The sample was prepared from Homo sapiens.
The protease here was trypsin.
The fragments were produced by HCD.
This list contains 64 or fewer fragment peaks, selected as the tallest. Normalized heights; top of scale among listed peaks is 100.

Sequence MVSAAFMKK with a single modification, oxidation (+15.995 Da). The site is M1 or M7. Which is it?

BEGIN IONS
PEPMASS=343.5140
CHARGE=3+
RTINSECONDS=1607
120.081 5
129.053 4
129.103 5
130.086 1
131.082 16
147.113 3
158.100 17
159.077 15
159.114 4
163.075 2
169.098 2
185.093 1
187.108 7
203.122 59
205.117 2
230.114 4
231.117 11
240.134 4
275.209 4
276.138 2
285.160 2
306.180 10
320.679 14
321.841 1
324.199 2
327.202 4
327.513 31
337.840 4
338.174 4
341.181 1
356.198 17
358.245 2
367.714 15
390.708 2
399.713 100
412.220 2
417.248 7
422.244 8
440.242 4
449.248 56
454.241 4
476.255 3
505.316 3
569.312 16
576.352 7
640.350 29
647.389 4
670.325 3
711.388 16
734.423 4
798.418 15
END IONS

The site turns out to be M7: MVSAAFM[Oxidation]KK. Ion(s) y7++ at 399.713, y8++ at 449.248 and y5+ at 640.350: match for M7, no match for M1.

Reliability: confident
What each peak is: y1+ 147.113 | y2+ 275.209 | y3+ 422.244 | y4+ 569.312 | y4++ 285.160 | y5+ 640.350 | y5++ 320.679 | y6+ 711.388 | y6++ 356.198 | y7+ 798.418 | y7++ 399.713 | y8++ 449.248 | b2+ 231.117 | y1-H2O+ 129.103 | y1-NH3+ 130.086 | y3-CH4SO+ 358.245 | y4-CH4SO+ 505.316 | y5-CH4SO+ 576.352 | y6-CH4SO+ 647.389 | y6-CH4SO++ 324.199 | y7-CH4SO+ 734.423 | y7-CH4SO++ 367.714 | y7-H2O++ 390.708 | y8-CH4SO++ 417.248 | y8-H2O++ 440.242 | a2+ 203.122 | precursor-NH3+++ 337.840 | SA-CO internal 131.082 | SA internal 159.077 | VS-CO internal 159.114 | VS-H2O internal 169.098 | VS internal 187.108 | SAA internal 230.114 | M[Oxidation]K internal 276.138 | Imm-F 120.081 | precursor-NH3+++ 13C 338.174